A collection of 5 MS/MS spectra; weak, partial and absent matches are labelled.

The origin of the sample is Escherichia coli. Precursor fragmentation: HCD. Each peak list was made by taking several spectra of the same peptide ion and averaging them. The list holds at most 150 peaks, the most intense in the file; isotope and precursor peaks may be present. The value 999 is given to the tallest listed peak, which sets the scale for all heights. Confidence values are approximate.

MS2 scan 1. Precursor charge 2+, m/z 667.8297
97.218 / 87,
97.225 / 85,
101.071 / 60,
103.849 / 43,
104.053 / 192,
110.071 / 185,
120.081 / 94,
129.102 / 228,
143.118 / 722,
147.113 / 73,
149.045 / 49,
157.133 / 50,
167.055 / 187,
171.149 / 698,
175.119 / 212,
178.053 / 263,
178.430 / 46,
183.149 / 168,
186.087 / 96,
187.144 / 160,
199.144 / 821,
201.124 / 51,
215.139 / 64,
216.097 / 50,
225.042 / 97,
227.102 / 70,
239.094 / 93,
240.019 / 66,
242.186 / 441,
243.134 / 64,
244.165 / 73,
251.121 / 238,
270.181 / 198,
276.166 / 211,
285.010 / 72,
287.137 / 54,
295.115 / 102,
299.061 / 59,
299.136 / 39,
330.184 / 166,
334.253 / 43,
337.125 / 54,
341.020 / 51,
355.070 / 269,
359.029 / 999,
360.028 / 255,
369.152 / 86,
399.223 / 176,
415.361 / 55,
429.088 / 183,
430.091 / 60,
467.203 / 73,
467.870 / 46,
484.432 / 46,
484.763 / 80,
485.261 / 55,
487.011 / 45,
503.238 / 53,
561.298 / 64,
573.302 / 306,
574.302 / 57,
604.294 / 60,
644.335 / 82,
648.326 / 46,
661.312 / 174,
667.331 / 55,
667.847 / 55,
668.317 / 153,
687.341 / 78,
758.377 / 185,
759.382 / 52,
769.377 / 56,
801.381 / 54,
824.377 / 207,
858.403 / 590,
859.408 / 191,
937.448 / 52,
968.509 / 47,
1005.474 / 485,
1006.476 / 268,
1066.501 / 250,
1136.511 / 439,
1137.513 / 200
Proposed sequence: VVMFGNNPAETR
Estimated probability: 99%
Calculated mass: 1333.6449 Da
Fragment annotation: 175.119 [y1+], 276.166 [y2+], 573.302 [y5+], 687.341 [y6+], 801.381 [y7+], 858.403 [y8+], 1005.474 [y9+], 503.238 [y9++], 1136.511 [y10+], 199.144 [b2+], 330.184 [b3+], 648.326 [b6+], 171.149 [a2+], 104.053 [immonium M], 120.081 [immonium F], 574.302 [y5+ isotope], 859.408 [y8+ isotope], 1006.476 [y9+ isotope], 1137.513 [y10+ isotope]

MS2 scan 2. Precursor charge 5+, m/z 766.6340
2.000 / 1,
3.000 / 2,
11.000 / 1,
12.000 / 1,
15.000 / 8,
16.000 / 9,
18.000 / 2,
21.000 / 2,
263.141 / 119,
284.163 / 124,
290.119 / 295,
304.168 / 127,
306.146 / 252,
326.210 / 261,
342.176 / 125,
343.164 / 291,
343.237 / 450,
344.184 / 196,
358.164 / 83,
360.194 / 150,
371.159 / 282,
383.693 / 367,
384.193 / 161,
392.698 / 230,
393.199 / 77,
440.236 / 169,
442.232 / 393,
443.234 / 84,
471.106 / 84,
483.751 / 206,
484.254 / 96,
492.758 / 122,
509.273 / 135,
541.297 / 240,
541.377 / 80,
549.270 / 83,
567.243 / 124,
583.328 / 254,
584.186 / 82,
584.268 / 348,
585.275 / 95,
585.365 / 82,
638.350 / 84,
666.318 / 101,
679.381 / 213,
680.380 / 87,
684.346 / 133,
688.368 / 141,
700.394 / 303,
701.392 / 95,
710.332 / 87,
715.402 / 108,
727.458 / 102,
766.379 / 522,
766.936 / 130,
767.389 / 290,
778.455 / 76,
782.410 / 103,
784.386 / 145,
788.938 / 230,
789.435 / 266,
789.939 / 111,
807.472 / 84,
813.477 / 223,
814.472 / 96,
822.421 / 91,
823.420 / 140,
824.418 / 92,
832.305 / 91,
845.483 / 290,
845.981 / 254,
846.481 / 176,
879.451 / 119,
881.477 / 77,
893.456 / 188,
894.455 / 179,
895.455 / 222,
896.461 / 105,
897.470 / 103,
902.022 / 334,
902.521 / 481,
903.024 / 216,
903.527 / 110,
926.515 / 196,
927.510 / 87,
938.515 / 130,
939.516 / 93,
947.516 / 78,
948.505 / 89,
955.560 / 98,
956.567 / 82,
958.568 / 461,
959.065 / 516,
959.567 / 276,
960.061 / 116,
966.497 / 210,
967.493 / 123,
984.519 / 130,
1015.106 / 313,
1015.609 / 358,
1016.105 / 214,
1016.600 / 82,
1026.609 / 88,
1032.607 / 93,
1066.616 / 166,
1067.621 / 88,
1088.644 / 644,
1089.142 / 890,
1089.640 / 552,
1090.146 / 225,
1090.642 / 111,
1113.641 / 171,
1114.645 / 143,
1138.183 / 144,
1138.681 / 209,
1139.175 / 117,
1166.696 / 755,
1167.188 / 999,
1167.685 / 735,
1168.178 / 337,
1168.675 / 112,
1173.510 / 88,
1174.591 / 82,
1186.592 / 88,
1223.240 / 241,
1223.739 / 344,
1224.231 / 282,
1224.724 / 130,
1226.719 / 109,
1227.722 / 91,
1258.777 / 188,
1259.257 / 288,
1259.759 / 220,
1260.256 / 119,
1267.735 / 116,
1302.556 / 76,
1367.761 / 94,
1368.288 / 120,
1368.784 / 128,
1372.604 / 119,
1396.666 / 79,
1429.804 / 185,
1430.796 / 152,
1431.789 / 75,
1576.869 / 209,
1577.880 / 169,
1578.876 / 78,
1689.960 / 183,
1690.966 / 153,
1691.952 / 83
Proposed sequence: VVPSADVNVTLSMALGVFILILFYSIKMKGIGGFTK
Estimated probability: 99%
Calculated mass: 3828.1337 Da | Protein match: ATP synthase subunit a (atpB, P0AB98)
Fragment annotation: 509.273 [y5+], 679.381 [y7+], 807.472 [y8+], 938.515 [y9+], 1066.616 [y10+], 1429.804 [y13+], 715.402 [y13++], 1576.869 [y14+], 788.938 [y14++], 1689.960 [y15+], 845.483 [y15++], 902.022 [y16++], 958.568 [y17++], 1015.106 [y18++], 1088.644 [y19++], 1138.183 [y20++], 1166.696 [y21++], 1223.240 [y22++], 1367.761 [y25++], 782.410 [b8+], 881.477 [b9+], 284.163 [int VPS], 290.119 [int SMA], 304.168 [int GVF], 306.146 [int GFT], 371.159 [int PSAD], 584.268 [int PSADVN], 585.275 [int PSADVN isotope], 680.380 [y7+ isotope], 789.435 [y14++ isotope], 789.939 [y14++ 2nd isotope], 845.981 [y15++ isotope], 846.481 [y15++ 2nd isotope], 902.521 [y16++ isotope], 903.024 [y16++ 2nd isotope], 903.527 [y16++ 3rd isotope], 939.516 [y9+ isotope], 959.065 [y17++ isotope], 959.567 [y17++ 2nd isotope], 960.061 [y17++ 3rd isotope], 1015.609 [y18++ isotope], 1016.105 [y18++ 2nd isotope], 1016.600 [y18++ 3rd isotope], 1067.621 [y10+ isotope], 1089.142 [y19++ isotope], 1089.640 [y19++ 2nd isotope], 1090.146 [y19++ 3rd isotope], 1138.681 [y20++ isotope], 1139.175 [y20++ 2nd isotope], 1167.188 [y21++ isotope], 1167.685 [y21++ 2nd isotope], 1168.178 [y21++ 3rd isotope], 1223.739 [y22++ isotope], 1224.231 [y22++ 2nd isotope], 1224.724 [y22++ 3rd isotope], 1430.796 [y13+ isotope], 1431.789 [y13+ 2nd isotope], 1577.880 [y14+ isotope], 1578.876 [y14+ 2nd isotope], 1690.966 [y15+ isotope], 1691.952 [y15+ 2nd isotope]

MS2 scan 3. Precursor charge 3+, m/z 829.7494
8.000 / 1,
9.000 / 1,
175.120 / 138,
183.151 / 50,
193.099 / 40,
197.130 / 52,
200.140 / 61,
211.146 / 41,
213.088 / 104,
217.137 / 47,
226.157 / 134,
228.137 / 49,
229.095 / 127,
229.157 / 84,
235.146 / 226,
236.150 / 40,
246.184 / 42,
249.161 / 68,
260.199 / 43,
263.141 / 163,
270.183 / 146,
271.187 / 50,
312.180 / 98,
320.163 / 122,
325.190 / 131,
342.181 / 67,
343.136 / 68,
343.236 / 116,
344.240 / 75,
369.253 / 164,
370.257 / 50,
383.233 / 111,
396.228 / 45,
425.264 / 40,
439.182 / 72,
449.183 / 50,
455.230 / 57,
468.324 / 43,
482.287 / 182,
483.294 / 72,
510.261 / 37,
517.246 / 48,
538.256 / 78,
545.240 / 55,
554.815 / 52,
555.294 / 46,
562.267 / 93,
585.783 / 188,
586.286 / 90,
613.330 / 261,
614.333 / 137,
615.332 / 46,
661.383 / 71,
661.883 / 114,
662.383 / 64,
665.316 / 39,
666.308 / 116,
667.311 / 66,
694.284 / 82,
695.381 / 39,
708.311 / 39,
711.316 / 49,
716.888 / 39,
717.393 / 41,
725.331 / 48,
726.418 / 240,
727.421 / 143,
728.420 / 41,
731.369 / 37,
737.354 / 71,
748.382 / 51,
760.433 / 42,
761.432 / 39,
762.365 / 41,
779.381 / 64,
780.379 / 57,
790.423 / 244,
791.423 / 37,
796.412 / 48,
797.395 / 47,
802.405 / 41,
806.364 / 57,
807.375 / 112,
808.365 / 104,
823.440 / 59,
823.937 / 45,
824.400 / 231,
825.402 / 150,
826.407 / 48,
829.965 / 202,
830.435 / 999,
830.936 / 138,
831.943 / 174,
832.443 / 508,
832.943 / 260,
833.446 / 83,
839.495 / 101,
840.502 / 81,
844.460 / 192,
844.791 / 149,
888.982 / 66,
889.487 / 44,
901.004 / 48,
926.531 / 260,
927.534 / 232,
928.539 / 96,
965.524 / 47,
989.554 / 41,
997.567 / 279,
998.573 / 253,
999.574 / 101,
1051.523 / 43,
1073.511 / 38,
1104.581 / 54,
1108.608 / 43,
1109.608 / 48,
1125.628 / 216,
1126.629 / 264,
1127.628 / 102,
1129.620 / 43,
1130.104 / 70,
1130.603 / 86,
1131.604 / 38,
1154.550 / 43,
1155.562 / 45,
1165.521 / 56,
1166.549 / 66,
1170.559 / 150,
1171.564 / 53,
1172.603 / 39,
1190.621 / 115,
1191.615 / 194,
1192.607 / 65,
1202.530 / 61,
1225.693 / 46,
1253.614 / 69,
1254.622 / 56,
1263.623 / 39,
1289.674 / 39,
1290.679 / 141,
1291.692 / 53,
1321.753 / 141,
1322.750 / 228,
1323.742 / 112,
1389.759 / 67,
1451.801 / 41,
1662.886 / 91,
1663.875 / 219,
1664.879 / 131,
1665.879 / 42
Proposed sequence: VYGYNNIPDEPVQ[Deamidated]ASLIMGIHR
Estimated probability: 98%
Calculated mass: 2486.2264 Da
Fragment annotation: 175.120 [y1+], 312.180 [y2+], 425.264 [y3+], 482.287 [y4+], 613.330 [y5+], 726.418 [y6+], 839.495 [y7+], 926.531 [y8+], 997.567 [y9+], 1126.629 [y10+], 1225.693 [y11+], 1322.750 [y12+], 661.883 [y12++], 1451.801 [y13+], 1663.875 [y15+], 832.443 [y15++], 888.982 [y16++], 263.141 [b2+], 320.163 [b3+], 711.316 [b6+], 824.400 [b7+], 1165.521 [b10+], 1108.608 [y10-H2O+], 1109.608 [y10-NH3+], 554.815 [y10-H2O++], 555.294 [y10-NH3++], 717.393 [y13-H2O++], 823.440 [y15-H2O++], 694.284 [b6-NH3+], 807.375 [b7-NH3+], 235.146 [a2+], 796.412 [a7+], 183.151 [int IP-CO], 197.130 [int PV], 200.140 [int NI-CO], 211.146 [int IP], 213.088 [int PD], 228.137 [int NI], 229.095 [int NN], 325.190 [int NIP], 342.181 [int NNI], 439.182 [int PDEP], 449.183 [int GYNN], 538.256 [int PDEPV], 236.150 [a2+ isotope], 483.294 [y4+ isotope], 614.333 [y5+ isotope], 615.332 [y5+ 2nd isotope], 662.383 [y12++ isotope], 727.421 [y6+ isotope], 728.420 [y6+ 2nd isotope], 808.365 [b7-NH3+ isotope], 823.937 [y15-H2O++ isotope], 825.402 [b7+ isotope], 826.407 [b7+ 2nd isotope], 832.943 [y15++ isotope], 833.446 [y15++ 2nd isotope], 840.502 [y7+ isotope], 889.487 [y16++ isotope], 927.534 [y8+ isotope], 928.539 [y8+ 2nd isotope], 998.573 [y9+ isotope], 999.574 [y9+ 2nd isotope], 1127.628 [y10+ isotope], 1323.742 [y12+ isotope], 1664.879 [y15+ isotope], 1665.879 [y15+ 2nd isotope]

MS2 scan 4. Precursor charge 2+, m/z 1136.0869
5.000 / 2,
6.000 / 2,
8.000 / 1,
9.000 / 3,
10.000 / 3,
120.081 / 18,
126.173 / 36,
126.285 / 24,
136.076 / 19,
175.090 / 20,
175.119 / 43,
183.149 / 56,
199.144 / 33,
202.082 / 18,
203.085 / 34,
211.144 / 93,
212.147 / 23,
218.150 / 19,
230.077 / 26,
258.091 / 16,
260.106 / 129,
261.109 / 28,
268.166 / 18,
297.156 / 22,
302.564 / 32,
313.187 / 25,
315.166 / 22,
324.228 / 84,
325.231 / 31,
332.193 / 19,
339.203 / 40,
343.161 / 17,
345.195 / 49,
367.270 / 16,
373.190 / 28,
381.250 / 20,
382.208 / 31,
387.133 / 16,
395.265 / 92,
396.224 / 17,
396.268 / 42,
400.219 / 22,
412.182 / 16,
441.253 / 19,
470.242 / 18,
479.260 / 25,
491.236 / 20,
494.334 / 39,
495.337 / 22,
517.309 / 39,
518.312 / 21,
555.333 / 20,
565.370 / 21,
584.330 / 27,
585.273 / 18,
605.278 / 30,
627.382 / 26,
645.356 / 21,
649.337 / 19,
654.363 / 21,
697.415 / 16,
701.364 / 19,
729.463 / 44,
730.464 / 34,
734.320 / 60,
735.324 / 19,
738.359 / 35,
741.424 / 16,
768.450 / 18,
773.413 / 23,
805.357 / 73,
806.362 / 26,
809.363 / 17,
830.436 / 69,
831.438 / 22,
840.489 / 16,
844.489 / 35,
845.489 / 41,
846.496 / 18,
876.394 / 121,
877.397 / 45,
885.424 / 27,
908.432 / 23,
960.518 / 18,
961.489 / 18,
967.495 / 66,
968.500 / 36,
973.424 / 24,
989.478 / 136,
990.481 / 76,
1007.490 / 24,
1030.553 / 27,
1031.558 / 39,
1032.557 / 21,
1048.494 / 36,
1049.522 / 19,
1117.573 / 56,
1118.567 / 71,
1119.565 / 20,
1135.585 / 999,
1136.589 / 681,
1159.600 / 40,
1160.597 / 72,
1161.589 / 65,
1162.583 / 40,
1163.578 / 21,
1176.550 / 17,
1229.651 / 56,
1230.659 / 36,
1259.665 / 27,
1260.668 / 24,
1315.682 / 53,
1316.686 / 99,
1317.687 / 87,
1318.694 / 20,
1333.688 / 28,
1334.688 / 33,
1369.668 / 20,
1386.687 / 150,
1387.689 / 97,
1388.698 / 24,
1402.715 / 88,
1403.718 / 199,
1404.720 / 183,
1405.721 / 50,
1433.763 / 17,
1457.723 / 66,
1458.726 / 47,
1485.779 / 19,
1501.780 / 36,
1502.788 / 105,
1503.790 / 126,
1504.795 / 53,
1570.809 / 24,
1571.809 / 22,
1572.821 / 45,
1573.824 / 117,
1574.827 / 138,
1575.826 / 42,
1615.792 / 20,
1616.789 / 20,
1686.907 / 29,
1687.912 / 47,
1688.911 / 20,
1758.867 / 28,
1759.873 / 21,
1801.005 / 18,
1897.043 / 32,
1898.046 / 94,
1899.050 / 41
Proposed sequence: VVNSLGMLAPLQYFC[Carbamidomethyl]VFNAK
Estimated probability: 90%
Calculated mass: 2270.1592 Da
Fragment annotation: 218.150 [y2+], 332.193 [y3+], 479.260 [y4+], 738.359 [y6+], 885.424 [y7+], 1048.494 [y8+], 1176.550 [y9+], 1386.687 [y11+], 1457.723 [y12+], 1570.809 [y13+], 1758.867 [y15+], 199.144 [b2+], 313.187 [b3+], 400.219 [b4+], 701.364 [b7+], 315.166 [y3-NH3+], 382.208 [b4-H2O+], 120.081 [immonium F], 136.076 [immonium Y], 1387.689 [y11+ isotope], 1388.698 [y11+ 2nd isotope], 1458.726 [y12+ isotope], 1571.809 [y13+ isotope], 1759.873 [y15+ isotope]

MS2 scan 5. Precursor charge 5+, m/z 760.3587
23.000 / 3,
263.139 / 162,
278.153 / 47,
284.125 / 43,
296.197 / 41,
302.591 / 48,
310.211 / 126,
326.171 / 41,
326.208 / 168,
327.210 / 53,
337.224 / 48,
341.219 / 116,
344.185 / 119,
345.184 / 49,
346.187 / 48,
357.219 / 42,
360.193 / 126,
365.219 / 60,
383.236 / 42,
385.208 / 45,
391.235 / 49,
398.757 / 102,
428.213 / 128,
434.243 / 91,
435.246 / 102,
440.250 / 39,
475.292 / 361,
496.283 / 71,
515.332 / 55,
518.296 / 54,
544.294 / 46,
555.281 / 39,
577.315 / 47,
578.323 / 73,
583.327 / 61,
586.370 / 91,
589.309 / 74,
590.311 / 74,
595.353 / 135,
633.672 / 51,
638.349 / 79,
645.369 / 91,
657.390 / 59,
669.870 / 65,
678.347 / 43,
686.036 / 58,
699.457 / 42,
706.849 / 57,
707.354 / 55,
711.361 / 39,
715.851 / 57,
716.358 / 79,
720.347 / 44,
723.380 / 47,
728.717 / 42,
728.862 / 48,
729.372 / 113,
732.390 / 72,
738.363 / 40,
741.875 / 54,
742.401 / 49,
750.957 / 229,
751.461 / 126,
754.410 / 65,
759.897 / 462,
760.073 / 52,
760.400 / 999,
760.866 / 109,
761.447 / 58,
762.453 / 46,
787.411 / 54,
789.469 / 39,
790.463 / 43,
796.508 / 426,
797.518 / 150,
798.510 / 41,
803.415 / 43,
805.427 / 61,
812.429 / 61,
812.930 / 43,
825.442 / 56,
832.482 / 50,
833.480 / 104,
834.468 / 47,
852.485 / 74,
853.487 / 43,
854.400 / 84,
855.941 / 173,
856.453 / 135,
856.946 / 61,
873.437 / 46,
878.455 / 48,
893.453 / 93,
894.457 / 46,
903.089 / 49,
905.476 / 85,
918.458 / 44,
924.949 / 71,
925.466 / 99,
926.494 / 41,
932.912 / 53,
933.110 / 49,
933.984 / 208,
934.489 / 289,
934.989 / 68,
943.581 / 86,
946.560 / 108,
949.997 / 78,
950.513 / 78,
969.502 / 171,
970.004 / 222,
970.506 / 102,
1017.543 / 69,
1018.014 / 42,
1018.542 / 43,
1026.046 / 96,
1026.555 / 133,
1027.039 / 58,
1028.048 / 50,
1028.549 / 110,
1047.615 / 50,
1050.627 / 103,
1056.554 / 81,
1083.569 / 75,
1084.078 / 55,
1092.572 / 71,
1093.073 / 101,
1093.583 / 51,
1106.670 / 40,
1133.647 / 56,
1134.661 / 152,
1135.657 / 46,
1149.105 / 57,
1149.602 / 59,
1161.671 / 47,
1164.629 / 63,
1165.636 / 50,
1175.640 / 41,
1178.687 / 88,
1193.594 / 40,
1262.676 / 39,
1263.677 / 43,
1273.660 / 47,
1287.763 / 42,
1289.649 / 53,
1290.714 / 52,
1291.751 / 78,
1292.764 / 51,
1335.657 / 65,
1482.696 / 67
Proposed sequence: VYSGLMDMMN[Deamidated]DNEIEGVLGHELGHVALGHSLAEMK
Estimated probability: 30%
Alternative assignments: VYSGLMDMMNDN[Deamidated]EIEGVLGHELGHVALGHSLAEMK, 25%
The site of the modification is ambiguous.
Fragment annotation, taking the likeliest candidate: 278.153 [y2+], 678.347 [y6+], 1056.554 [y10+], 578.323 [y11++], 893.453 [y17++], 949.997 [y18++], 633.672 [y18+++], 1092.572 [y21++], 728.717 [y21+++], 1149.105 [y22++], 263.139 [b2+], 428.213 [y8-NH3++], 723.380 [y14-NH3++], 787.411 [y15-H2O++], 855.941 [y16-H2O++], 1083.569 [y21-H2O++], 856.453 [y16-H2O++ isotope], 856.946 [y16-H2O++ 2nd isotope], 950.513 [y18++ isotope], 1084.078 [y21-H2O++ isotope], 1093.073 [y21++ isotope], 1093.583 [y21++ 2nd isotope], 1149.602 [y22++ isotope]